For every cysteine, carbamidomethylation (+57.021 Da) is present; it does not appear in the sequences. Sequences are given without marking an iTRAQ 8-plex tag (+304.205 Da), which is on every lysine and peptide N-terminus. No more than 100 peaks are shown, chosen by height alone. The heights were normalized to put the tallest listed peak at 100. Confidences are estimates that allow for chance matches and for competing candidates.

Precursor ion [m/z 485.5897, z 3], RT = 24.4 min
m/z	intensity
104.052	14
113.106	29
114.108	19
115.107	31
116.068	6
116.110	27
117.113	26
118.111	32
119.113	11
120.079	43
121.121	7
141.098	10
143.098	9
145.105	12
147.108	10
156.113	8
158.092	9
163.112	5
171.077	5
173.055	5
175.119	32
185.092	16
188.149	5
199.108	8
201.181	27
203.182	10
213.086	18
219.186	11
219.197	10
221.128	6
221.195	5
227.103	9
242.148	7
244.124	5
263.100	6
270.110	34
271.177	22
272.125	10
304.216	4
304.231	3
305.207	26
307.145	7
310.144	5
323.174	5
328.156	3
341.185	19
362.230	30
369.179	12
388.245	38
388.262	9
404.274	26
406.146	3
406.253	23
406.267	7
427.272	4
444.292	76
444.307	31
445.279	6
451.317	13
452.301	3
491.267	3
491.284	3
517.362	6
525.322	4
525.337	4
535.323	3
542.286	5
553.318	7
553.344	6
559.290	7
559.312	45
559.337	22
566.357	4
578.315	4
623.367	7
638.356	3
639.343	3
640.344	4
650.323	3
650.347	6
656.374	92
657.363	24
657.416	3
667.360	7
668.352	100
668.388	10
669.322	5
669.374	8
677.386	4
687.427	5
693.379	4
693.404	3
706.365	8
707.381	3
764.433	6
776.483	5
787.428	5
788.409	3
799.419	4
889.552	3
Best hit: TFDMPDGVIR (0.99)
Theoretical neutral mass: 1453.7542 Da
Explained intensity: 51%
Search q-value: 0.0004
Residues whose order the peaks leave open: G7-I9
Annotation: imm. M = 104.052; reporter ion = 113.106; reporter ion = 114.108; reporter ion = 115.107; reporter ion = 116.110; reporter ion = 117.113; reporter ion = 118.111; reporter ion = 119.113; reporter ion = 121.121; y1-NH3 = 158.092; y1 = 175.119; internal-PDG = 270.110; y2-NH3 = 271.177; internal-DGV = 272.125; internal-PDGV = 369.179; b1 = 406.253; y4-NH3 = 427.272; y4 = 444.292; a2 = 525.337; b2-H2O = 535.323; y5-NH3 = 542.286; b2 = 553.318; y5 = 559.312; y6-H2O = 638.356; y6-NH3 = 639.343; b3-H2O = 650.347; y6 = 656.374; b3 = 668.352; y7 = 787.428

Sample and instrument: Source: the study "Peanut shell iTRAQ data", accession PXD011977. Taxonomy: Arachis hypogaea. Proteins were proteolysed with trypsin. The instrument in this experiment was TripleTOF 5600.